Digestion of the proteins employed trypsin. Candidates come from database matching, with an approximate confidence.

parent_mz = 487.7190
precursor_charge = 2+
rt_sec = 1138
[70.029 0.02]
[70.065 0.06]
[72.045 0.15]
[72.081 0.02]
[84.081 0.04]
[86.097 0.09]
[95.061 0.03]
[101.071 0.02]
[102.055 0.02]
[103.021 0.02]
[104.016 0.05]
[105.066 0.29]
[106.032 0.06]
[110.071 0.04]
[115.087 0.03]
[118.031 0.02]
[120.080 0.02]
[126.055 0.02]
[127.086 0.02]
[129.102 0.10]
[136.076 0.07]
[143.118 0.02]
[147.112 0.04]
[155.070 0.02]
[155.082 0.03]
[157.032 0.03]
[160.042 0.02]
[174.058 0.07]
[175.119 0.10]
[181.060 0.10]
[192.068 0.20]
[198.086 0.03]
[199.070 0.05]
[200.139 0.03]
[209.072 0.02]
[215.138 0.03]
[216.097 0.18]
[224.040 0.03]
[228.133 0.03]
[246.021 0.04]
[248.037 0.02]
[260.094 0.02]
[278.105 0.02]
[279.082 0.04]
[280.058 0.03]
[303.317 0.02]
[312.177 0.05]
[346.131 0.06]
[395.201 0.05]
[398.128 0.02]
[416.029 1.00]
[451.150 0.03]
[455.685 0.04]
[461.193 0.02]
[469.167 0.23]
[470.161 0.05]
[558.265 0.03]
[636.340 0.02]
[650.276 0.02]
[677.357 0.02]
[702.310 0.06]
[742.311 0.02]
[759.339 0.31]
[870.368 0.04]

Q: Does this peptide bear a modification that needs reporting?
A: No.

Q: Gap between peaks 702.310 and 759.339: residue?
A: Observed 57.029, residue mass 57.021, matched to glycine (G).

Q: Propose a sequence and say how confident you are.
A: SQGGSYGYR
Confidence: almost certain

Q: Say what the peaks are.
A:
imm(Q): 101.071
imm(Y): 136.076
y1: 175.119
b2-18: 198.086
b2-17: 199.070
b2: 216.097
y3: 395.201
y4: 558.265
y6: 702.310
y7-17: 742.311
y7: 759.339
y8-17: 870.368

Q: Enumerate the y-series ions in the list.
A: y1, y3, y4, y6 and y7.

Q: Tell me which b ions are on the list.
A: b2.

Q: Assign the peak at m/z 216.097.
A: The ion b2 gives the peak at m/z 216.097; it corresponds to the first 2 residues (SQ), charge 1+.

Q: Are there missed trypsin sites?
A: None were missed.